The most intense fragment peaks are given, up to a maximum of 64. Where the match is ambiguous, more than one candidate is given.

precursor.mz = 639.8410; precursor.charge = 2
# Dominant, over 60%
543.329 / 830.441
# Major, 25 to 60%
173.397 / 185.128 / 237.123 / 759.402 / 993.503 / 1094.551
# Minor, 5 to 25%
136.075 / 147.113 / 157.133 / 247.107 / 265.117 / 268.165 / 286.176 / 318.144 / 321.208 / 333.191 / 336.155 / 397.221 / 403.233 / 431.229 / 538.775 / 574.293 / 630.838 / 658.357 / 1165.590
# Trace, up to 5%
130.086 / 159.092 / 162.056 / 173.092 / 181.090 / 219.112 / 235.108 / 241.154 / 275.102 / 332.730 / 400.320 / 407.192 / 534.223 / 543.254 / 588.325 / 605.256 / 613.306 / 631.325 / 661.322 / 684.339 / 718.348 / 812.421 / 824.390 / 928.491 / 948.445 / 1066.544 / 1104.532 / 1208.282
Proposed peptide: LATYATN[Deamidated]PLWK [99%]
Modified residues: deamidation on N7 | Elemental formula: C61H91N13O17 | Share of listed intensity explained: 83% | Cleavages seen: 9 of 10 | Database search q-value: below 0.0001 | Organism: Ferrimicrobium acidiphilum
Matched peaks: 130.086 y1-NH3, 136.075 imm(Y), 147.113 y1, 157.133 a2, 159.092 imm(W), 173.092 int(AT), 185.128 b2, 235.108 int(YA), 237.123 int(TY-CO), 247.107 int(TY-H2O), 265.117 int(TY), 268.165 b3-H2O, 286.176 b3, 318.144 int(ATY-H2O), 333.191 y2, 336.155 int(ATY), 397.221 int(PLW), 407.192 int(ATYA), 431.229 b4-H2O, 538.775 y9-H2O^2+, 543.329 y4, 574.293 y10-H2O^2+, 630.838 precursor-H2O^2+, 631.325 precursor-NH3^2+, 658.357 y5, 718.348 b7-H2O, 759.402 y6, 812.421 y7-H2O, 830.441 y7, 993.503 y8, 1094.551 y9, 1165.590 y10

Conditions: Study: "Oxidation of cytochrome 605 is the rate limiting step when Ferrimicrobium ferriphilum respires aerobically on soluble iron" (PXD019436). The specimen is from Ferrimicrobium acidiphilum DSM 19497. The sample: run type: fraction series; strain: DSM 19497; material: cells; fraction: basic reverse phase fraction 11. Peptides were generated by digestion with trypsin. Instrument: Orbitrap Fusion; fragmentation: HCD.